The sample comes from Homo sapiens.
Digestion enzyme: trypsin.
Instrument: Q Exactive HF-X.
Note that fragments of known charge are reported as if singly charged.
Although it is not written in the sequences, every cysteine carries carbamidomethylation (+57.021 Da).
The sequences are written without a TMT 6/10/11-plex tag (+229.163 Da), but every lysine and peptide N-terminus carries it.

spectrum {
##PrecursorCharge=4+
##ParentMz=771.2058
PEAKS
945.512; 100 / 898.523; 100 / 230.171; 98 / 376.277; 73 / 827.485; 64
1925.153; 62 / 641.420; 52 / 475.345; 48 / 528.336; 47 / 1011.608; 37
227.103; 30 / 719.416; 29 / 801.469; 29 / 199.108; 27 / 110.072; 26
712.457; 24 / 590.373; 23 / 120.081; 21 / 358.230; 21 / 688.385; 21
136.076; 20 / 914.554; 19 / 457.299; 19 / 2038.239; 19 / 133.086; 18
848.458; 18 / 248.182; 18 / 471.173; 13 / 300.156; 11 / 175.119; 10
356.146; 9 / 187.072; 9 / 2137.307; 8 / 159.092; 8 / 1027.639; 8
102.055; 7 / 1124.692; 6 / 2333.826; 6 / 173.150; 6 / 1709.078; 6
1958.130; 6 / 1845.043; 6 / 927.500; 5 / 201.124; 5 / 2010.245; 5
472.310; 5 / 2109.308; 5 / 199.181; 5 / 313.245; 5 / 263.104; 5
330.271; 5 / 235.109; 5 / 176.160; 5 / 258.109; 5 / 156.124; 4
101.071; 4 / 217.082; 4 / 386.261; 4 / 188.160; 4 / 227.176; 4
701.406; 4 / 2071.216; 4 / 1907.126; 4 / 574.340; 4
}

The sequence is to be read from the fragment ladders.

The 4+ precursor at m/z 771.2058 corresponds to a neutral mass of 3080.794 Da.

y ions in order from the C-terminus, measured from water plus a proton (19.018):
y1 376.277: +357.259 = K(+229.16)
y2 475.345: +99.068 = V
y3 590.373: +115.028 = D
y4 719.416: +129.043 = E
y5 848.458: +129.042 = E
y6 945.512: +97.054 = P
y ion 1845.043: +899.531 = a gap (residues unknown)
y ion 1958.130: +113.087 = L/I
y ion 2071.216: +113.086 = L/I
Remaining mass between the last y ion and MH+: 1010.59 = a gap (residues unknown)

Reading from the N-terminal end, the b series starts at a proton (1.007):
b1 358.230: +357.223 = Q with the terminal +229.16
b2 457.299: +99.069 = V
b3 528.336: +71.037 = A
b4 641.420: +113.084 = L/I
b5 712.457: +71.037 = A
b6 827.485: +115.028 = D
b7 898.523: +71.038 = A
b8 1011.608: +113.085 = L/I
b9 1124.692: +113.084 = L/I
b ion 1709.078: +584.386 = a gap (residues unknown)
b ion 1925.153: +216.075 = a mass that would fit D + T, or E + S
b ion 2038.239: +113.086 = L/I
b ion 2137.307: +99.068 = V

Across the two ladders, b 1709.078 to the complement of y 1845.043: 471.31 = a mass that would fit K(+229.16) + N

That gives QVALADALLL<471.31><216.075>LVPEEDVK; these steps do not settle the rest. L stands for leucine or isoleucine, which have the same mass.

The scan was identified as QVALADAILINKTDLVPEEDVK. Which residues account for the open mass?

471.31: NK(+229.16), 471.301 by calculation
216.075: TD, 216.075 by calculation
The whole peptide comes to 3080.794 Da, against 3080.794 measured.

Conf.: very strong, 99%
Explained peaks:
y6	945.512
b7	898.523
intact tag	230.171
y1	376.277
b6	827.485
b14	1925.153
b4	641.420
y2	475.345
b3	528.336
b8	1011.608
int. PE	227.103
y4	719.416
int. PE-CO	199.108
b5	712.457
y3	590.373
b1	358.230
int. NKTD	688.385
b2	457.299
b15	2038.239
y5	848.458
int. PEED	471.173
int. LAD	300.156
int. PEE	356.146
int. AD	187.072
b16	2137.307
Imm-E	102.055
b9	1124.692
b12	1709.078
y13	1958.130
y12	1845.043
y6-H2O	927.500
a15	2010.245
int. NK	472.310
a16	2109.308
int. IL-CO	199.181
int. ADA	258.109
Imm-Q	101.071
int. TD	217.082
int. IL	227.176
y4-H2O	701.406
y14	2071.216
b14-H2O	1907.126
int. KTD	574.340